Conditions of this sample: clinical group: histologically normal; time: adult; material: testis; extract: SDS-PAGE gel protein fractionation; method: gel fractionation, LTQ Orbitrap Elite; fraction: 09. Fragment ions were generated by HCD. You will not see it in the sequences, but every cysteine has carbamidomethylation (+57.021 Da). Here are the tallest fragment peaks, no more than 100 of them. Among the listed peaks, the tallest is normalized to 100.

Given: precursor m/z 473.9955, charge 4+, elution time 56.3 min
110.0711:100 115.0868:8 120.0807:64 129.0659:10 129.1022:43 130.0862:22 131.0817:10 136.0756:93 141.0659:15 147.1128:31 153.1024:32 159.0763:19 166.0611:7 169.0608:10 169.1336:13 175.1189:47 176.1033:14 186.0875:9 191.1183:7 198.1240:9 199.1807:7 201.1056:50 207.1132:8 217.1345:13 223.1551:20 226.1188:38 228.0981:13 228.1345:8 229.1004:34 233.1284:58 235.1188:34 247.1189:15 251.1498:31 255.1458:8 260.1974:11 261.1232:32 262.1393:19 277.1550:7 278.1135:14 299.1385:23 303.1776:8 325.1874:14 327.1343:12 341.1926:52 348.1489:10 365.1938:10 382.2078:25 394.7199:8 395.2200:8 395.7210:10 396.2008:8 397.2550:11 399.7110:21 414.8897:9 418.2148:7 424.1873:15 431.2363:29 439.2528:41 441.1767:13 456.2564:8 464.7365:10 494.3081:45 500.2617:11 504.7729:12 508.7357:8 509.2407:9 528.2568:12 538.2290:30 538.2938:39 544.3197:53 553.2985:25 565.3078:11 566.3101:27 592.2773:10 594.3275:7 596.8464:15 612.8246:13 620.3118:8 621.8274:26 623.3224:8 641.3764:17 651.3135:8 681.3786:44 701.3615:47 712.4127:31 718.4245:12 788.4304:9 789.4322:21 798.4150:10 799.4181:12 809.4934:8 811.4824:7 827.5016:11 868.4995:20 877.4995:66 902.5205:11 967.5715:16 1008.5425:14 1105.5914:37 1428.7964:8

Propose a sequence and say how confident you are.
PYYNIHPMPVHLQQR
Confidence in the match: firm
Alternative assignments: none in contention

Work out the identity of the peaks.
110.0711 is imm H, 136.0756 is imm Y, 175.1189 is y1, 233.1284 is a2, 261.1232 is b2, 303.1776 is y2, 341.1926 is y5^2, 365.1938 is int(NIH), 414.8897 is y10^3, 424.1873 is b3, 431.2363 is y3, 439.2528 is y7^2, 441.1767 is int(YYN), 504.7729 is y8^2, 508.7357 is b8^2, 509.2407 is b8^2 isotope, 528.2568 is int(YNIH), 538.2290 is b4, 544.3197 is y4, 553.2985 is y9^2, 621.8274 is y10^2, 623.3224 is a5, 651.3135 is b5, 681.3786 is y5, 877.4995 is y7, 1008.5425 is y8, 1105.5914 is y9

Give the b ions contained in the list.
b2, b3, b4, b5 and b8.